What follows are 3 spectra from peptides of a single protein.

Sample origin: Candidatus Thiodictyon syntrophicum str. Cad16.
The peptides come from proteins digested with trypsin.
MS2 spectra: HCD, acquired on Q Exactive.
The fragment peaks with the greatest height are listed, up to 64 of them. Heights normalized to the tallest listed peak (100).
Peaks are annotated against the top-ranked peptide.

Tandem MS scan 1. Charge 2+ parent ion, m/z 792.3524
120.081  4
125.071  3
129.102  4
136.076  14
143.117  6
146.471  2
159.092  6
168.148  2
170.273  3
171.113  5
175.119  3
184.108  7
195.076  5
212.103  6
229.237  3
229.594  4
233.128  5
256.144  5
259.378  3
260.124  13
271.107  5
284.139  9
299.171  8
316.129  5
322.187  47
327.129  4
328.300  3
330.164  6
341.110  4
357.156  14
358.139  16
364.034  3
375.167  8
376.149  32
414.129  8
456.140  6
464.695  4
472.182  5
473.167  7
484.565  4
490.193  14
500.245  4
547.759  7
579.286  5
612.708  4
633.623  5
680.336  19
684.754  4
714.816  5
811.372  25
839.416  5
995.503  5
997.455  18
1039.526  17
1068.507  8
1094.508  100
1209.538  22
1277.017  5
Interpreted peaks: 175.12: y1 +R; 322.19: y2 +F; 579.29: y5 +AAD; 680.34: y6 +T; 811.37: y7 +M; 997.46: y8 +W; 1094.51: y9 +P; 547.76: y9²⁺; 1209.54: y10 +D; 212.10: b2 +NP; 375.17: b3 +Y; 490.19: b4 +D; 195.08: b2-NH3; 357.16: b3-H2O; 358.14: b3-NH3; 472.18: b4-H2O; 473.17: b4-NH3; 184.11: a2; 256.14: internal PW-CO; 284.14: internal PW; 376.15: internal PYD; 120.08: imm F; 136.08: imm Y; 159.09: imm W
Interpretation: NPYDPWMTAADFR [very high, 99%]

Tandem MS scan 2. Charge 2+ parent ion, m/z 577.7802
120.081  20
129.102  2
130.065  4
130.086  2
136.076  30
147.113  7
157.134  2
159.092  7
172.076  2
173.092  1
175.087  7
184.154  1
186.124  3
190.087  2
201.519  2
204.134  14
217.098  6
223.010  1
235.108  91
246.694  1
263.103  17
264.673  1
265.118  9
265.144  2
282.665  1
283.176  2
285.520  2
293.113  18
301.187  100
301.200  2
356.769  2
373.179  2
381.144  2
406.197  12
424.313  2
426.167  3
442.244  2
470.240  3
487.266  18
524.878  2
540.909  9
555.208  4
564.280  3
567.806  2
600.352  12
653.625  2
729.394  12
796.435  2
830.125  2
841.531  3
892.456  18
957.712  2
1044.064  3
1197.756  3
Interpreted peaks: 147.11: y1 +K; 204.13: y2 +G; 301.19: y3 +P; 487.27: y4 +W; 600.35: y5 +L; 729.39: y6 +E; 892.46: y7 +Y; 263.10: b2 +DF; 426.17: b3 +Y; 555.21: b4 +E; 129.10: y1-H2O; 130.09: y1-NH3; 186.12: y2-H2O; 283.18: y3-H2O; 470.24: y4-NH3; 235.11: a2; 265.12: internal YE-CO; 293.11: internal YE; 406.20: internal YEL; 120.08: imm F; 136.08: imm Y; 159.09: imm W
Interpretation: DFYELWPGK [very high, 99%]

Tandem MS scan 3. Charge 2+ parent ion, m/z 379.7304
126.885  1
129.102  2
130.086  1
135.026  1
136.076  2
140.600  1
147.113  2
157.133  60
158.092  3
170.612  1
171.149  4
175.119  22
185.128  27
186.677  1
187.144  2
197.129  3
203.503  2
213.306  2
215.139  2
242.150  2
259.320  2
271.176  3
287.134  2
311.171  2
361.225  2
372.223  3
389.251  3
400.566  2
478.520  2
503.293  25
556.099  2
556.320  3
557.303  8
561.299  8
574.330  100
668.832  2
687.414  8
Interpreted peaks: 175.12: y1 +R; 389.25: y3 +TL; 503.29: y4 +N; 574.33: y5 +A; 687.41: y6 +L; 185.13: b2 +AL; 158.09: y1-NH3; 271.18: y2-NH3; 372.22: y3-NH3; 556.32: y5-H2O; 557.30: y5-NH3; 157.13: a2; 187.14: internal TL-CO; 197.13: internal TL-H2O; 215.14: internal TL; 287.13: internal ANT
Interpretation: ALANTLR [very high, 99%]

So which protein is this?
Alpha-1,4 glucan phosphorylase (THSYN_07805, A0A2K8U5L3).

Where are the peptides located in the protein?
ALANTLR (58-64), DFYELWPGK (472-480), NPYDPWMTAADFR (768-780).

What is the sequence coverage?
29 of 838 amino acid residues (3%).